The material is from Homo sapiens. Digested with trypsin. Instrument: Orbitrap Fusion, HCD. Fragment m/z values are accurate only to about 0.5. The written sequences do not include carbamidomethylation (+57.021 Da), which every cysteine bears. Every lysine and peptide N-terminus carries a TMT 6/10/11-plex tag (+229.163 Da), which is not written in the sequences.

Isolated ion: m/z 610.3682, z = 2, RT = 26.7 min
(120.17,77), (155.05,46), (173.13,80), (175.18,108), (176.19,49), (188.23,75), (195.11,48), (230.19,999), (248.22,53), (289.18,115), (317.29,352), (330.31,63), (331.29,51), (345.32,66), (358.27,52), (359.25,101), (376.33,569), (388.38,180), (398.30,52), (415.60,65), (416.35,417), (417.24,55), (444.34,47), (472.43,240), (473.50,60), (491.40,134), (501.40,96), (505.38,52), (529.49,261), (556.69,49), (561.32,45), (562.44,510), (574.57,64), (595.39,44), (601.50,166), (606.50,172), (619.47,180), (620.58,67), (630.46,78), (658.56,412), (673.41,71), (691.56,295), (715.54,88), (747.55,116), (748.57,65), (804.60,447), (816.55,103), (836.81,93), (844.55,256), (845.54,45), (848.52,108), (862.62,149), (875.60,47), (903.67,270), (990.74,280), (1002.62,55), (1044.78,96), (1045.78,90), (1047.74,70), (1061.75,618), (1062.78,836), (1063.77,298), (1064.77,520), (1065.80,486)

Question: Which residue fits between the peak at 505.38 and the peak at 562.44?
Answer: The spacing of 57.06 matches glycine (G), whose residue mass is 57.02.

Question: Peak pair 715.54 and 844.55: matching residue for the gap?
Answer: Subtraction gives 129.01, which matches the residue mass of glutamate (E) (129.04).

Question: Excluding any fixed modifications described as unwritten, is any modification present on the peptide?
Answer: Modifications to report: none.

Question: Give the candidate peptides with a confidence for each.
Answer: SVLEGEK
Reliability: very high
Not ruled out: n/a

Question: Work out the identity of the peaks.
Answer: 376.33 -> y1 +K, 505.38 -> y2 +E, 562.44 -> y3 +G, 691.56 -> y4 +E, 804.60 -> y5 +L, 903.67 -> y6 +V, 317.29 -> b1 +S, 416.35 -> b2 +V, 529.49 -> b3 +L, 658.56 -> b4 +E, 715.54 -> b5 +G, 844.55 -> b6 +E, 358.27 -> y1-H2O, 673.41 -> y4-H2O, 398.30 -> b2-H2O, 289.18 -> a1, 388.38 -> a2, 501.40 -> a3, 630.46 -> a4, 816.55 -> a6, 601.50 -> parent-H2O²⁺, 417.24 -> b2 M+1, 845.54 -> b6 M+1

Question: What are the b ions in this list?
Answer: b1, b2, b3, b4, b5 and b6.

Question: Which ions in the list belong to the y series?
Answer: y1, y2, y3, y4, y5 and y6.